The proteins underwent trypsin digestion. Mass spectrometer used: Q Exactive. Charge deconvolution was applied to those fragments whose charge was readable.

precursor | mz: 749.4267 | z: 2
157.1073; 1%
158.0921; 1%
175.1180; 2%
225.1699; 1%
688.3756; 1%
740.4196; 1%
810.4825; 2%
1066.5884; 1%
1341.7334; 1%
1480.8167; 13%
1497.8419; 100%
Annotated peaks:
157.1073,y1-H2O+
158.0921,y1-NH3+
175.1180,y1+
688.3756,y6+
740.4196,parent-H2O++
810.4825,b7+
1066.5884,b9+
1341.7334,y12+
1497.8419,parent+
Plausible peptides: {"RLVQLAEQQLSGR": "90%"}
Calculated monoisotopic mass: 1496.8423 Da
Precursor error: -2.3 ppm
Matched intensity: 88%
Bonds covered: 4 of 12
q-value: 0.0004